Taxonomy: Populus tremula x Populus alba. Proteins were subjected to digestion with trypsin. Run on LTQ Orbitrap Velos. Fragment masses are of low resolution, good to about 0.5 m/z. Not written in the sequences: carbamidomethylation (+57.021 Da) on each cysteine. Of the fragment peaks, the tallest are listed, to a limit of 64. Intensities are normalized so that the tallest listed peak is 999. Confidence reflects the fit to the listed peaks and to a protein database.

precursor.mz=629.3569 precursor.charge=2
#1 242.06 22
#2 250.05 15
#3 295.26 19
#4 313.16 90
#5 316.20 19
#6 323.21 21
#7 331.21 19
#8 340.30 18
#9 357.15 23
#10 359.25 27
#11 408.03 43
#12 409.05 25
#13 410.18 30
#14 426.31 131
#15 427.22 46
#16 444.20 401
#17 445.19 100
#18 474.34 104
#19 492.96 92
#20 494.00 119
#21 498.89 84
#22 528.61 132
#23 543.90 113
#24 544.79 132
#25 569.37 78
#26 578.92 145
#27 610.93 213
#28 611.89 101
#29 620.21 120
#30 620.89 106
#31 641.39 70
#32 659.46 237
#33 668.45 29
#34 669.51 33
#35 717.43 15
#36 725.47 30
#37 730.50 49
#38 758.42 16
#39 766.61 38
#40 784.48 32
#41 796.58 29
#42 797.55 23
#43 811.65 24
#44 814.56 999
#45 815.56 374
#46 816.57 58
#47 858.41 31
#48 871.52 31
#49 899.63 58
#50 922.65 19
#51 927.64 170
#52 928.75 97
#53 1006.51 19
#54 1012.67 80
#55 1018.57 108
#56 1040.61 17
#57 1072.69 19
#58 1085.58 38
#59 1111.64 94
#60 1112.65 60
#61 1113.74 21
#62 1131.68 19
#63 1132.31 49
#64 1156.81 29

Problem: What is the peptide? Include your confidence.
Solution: SDKIPKDDIVK
Confidence in the match: firm
Other candidates: none

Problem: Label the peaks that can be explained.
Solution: {"814.56": "y7", "444.20": "b4", "815.56": "y7 isotope", "927.64": "y8", "528.61": "y9^2+", "426.31": "b4-H2O", "620.21": "prec-H2O^2+", "474.34": "y4", "445.19": "b4 isotope", "928.75": "y8 isotope", "1111.64": "b10", "313.16": "b3-H2O", "1012.67": "b9", "1112.65": "b10 isotope", "899.63": "b8", "408.03": "y7^2+", "766.61": "b7-H2O", "669.51": "b6", "784.48": "b7", "871.52": "a8", "796.58": "y7-H2O", "331.21": "b3"}